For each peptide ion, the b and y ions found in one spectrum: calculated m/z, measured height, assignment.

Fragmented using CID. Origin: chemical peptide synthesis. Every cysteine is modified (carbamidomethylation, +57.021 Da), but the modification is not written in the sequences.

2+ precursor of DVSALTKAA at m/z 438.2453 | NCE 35
-----
161.092 (0.140) y(2),
215.103 (0.350) b(2),
289.187 (0.110) y(3),
302.135 (0.070) b(3),
331.198 (0.080) y(7)^2,
358.203 (0.160) b(7)^2,
373.172 (0.090) b(4),
380.732 (0.010) y(8)^2,
390.235 (0.260) y(4),
393.721 (0.380) b(8)^2,
486.256 (0.200) b(5),
503.319 (0.310) y(5),
574.356 (0.150) y(6),
587.304 (0.160) b(6),
661.388 (1.000) y(7),
715.398 (0.360) b(7),
786.436 (0.440) b(8)
-----

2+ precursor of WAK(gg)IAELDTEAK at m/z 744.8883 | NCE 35
-----
218.150 (0.030) y(2),
258.124 (0.020) b(2),
338.679 (0.020) y(6)^2,
347.193 (0.010) y(3),
448.240 (0.150) y(4),
495.261 (0.010) y(9)^2,
500.262 (0.580) b(3),
563.267 (0.200) y(5),
571.796 (0.030) b(9)^2,
613.346 (0.440) b(4),
616.330 (1.000) y(10)^2,
636.317 (0.030) b(10)^2,
651.849 (0.100) y(11)^2,
671.836 (0.020) b(11)^2,
676.351 (0.250) y(6),
684.383 (0.170) b(5),
805.394 (0.330) y(7),
813.425 (0.100) b(6),
876.431 (0.960) y(8),
926.509 (0.100) b(7),
989.515 (0.870) y(9),
1041.536 (0.070) b(8),
1142.584 (0.020) b(9),
1231.653 (0.110) y(10),
1271.627 (0.060) b(10),
1302.690 (0.020) y(11),
1342.664 (0.040) b(11)
-----

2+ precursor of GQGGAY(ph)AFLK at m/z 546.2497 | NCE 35
-----
186.087 (0.170) b(2),
243.109 (0.060) b(3),
260.197 (0.020) y(2),
300.130 (0.010) b(4),
371.167 (0.030) b(5),
407.265 (0.030) y(3),
453.710 (0.130) y(8)^2,
478.302 (0.050) y(4),
517.739 (0.020) y(9)^2,
614.197 (0.020) b(6),
685.234 (0.010) b(7),
721.332 (0.200) y(5),
792.369 (0.090) y(6),
832.303 (0.020) b(8),
849.391 (0.220) y(7),
906.412 (1.000) y(8),
945.387 (0.050) b(9)
-----

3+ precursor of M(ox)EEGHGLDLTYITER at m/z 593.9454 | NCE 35
-----
175.119 (0.054) y(1),
259.650 (0.054) y(4)^2,
277.085 (0.071) b(2),
300.608 (0.054) b(5)^2,
304.162 (0.107) y(2),
329.118 (0.036) b(6)^2,
341.182 (0.161) y(5)^2,
385.661 (0.054) b(7)^2,
391.706 (0.089) y(6)^2,
405.209 (0.536) y(3),
406.128 (0.143) b(3),
443.174 (0.250) b(8)^2,
448.248 (0.054) y(7)^2,
463.149 (0.161) b(4),
499.716 (0.214) b(9)^2,
505.761 (0.054) y(8)^2,
518.293 (1.000) y(4),
550.240 (0.643) b(10)^2,
562.303 (0.268) y(9)^2,
600.208 (0.071) b(5),
631.772 (0.375) b(11)^2,
657.230 (0.054) b(6),
659.344 (0.071) y(11)^2,
681.357 (0.821) y(5),
687.854 (0.036) y(12)^2,
688.314 (0.286) b(12)^2,
738.837 (0.089) b(13)^2,
752.376 (0.143) y(13)^2,
770.314 (0.125) b(7),
782.404 (0.375) y(6),
803.359 (0.179) b(14)^2,
816.897 (0.071) y(14)^2,
885.341 (0.143) b(8),
895.488 (0.071) y(7),
998.425 (0.143) b(9),
1010.515 (0.054) y(8),
1099.472 (0.107) b(10),
1262.536 (0.036) b(11)
-----

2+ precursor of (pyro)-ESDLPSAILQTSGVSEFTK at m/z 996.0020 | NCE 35
-----
395.229 (0.070) y(3),
427.182 (0.080) b(4),
478.240 (0.010) y(9)^2,
524.235 (0.130) b(5),
542.269 (0.010) y(10)^2,
598.812 (0.010) y(11)^2,
611.267 (0.450) b(6),
655.354 (0.020) y(12)^2,
682.304 (0.140) b(7),
710.372 (0.060) y(6),
767.393 (0.220) y(7),
782.914 (1.000) y(15)^2,
795.388 (0.450) b(8),
839.457 (0.070) y(16)^2,
854.425 (0.210) y(8),
896.970 (0.030) y(17)^2,
908.472 (0.250) b(9),
940.486 (0.030) y(18)^2,
955.473 (0.420) y(9),
1036.531 (0.060) b(10),
1083.532 (0.280) y(10),
1137.579 (0.210) b(11),
1196.616 (0.600) y(11),
1224.611 (0.040) b(12),
1281.632 (0.020) b(13),
1309.700 (0.180) y(12),
1380.701 (0.410) b(14),
1467.769 (0.060) y(14),
1564.822 (0.060) y(15),
1596.775 (0.020) b(16),
1743.844 (0.020) b(17),
1844.891 (0.030) b(18)
-----

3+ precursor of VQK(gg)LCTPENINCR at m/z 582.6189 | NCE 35
-----
175.119 (0.010) y(1),
228.134 (0.120) b(2),
292.182 (0.010) b(4)^2,
335.150 (0.030) y(2),
338.663 (0.020) y(5)^2,
372.197 (0.050) b(5)^2,
422.721 (0.090) b(6)^2,
449.193 (0.250) y(3),
451.711 (0.680) y(7)^2,
470.272 (0.130) b(3),
471.247 (0.030) b(7)^2,
502.235 (0.190) y(8)^2,
535.769 (0.160) b(8)^2,
562.277 (0.180) y(4),
592.790 (0.030) b(9)^2,
638.792 (0.230) y(10)^2,
649.332 (0.090) b(10)^2,
676.320 (0.180) y(5),
706.354 (0.040) b(11)^2,
743.387 (0.080) b(5),
759.861 (1.000) y(11)^2,
786.369 (0.020) b(12)^2,
805.362 (0.040) y(6),
823.891 (0.070) y(12)^2,
844.435 (0.170) b(6),
902.415 (0.250) y(7),
1003.463 (0.030) y(8),
1070.530 (0.010) b(8)
-----

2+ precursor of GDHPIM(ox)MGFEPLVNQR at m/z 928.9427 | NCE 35
-----
310.115 (0.098) b(3),
417.220 (0.235) y(3),
501.772 (0.059) y(8)^2,
516.289 (0.098) y(4),
520.251 (0.137) b(5),
614.760 (0.039) b(11)^2,
629.373 (0.078) y(5),
667.287 (0.137) b(6),
669.321 (0.078) y(11)^2,
671.302 (0.020) b(12)^2,
720.836 (0.039) b(13)^2,
726.426 (1.000) y(6),
774.389 (0.667) y(13)^2,
777.858 (0.059) b(14)^2,
798.327 (0.255) b(7),
841.887 (0.039) b(15)^2,
842.919 (0.686) y(14)^2,
855.349 (0.490) b(8),
900.432 (0.941) y(15)^2,
1002.417 (0.333) b(9),
1059.558 (0.608) y(9),
1131.460 (0.627) b(10),
1190.599 (0.373) y(10),
1228.513 (0.039) b(11),
1337.634 (0.314) y(11),
1341.597 (0.098) b(12),
1440.665 (0.196) b(13),
1450.718 (0.118) y(12),
1547.771 (0.765) y(13),
1554.708 (0.039) b(14),
1682.766 (0.059) b(15)
-----